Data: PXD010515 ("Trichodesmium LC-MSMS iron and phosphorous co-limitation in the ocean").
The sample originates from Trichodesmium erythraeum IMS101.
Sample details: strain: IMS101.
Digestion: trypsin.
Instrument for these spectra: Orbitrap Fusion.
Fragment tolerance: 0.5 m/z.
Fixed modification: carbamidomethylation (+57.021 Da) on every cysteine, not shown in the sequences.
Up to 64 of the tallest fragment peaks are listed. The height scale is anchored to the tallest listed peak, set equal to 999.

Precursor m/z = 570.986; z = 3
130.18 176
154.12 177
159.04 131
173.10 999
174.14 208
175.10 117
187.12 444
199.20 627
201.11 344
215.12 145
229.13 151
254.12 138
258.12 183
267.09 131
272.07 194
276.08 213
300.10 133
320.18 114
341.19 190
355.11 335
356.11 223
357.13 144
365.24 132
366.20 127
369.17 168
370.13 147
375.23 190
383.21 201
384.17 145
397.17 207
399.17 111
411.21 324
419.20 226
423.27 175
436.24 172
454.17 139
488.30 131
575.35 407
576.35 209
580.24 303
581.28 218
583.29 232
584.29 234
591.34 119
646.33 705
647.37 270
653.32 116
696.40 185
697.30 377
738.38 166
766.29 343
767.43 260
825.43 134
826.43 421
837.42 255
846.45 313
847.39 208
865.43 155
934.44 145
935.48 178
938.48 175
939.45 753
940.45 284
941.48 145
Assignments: 276.08 (y2 +EK), 375.23 (y3 +V), 488.30 (y4 +I), 575.35 (y5 +S), 646.33 (y6 +A), 846.45 (y8 +SL), 201.11 (b2 +LS), 580.24 (b5 +LHE), 766.29 (b6 +W), 865.43 (b7 +V), 258.12 (y2-H2O), 934.44 (b8-H2O), 173.10 (a2), 423.27 (a4), 738.38 (a6), 159.04 (imm(W)), 647.37 (y6 M+1), 847.39 (y8 M+1)
First choice: LSLHEWVSLASIVEK, probability 0.99
Theoretical neutral mass: 1709.9352 Da
Intensity explained: 35%
Backbone bonds with an ion: 9 of 14
Source protein: Endolytic murein transglycosylase (mltG, Q10WK7)
Residues: 226-240
Protein's organism: Trichodesmium erythraeum
Precursor neutral mass: 1709.936 Da
Order not shown by the fragments: L1-S2, L3-E5, S8-L9, E14-K15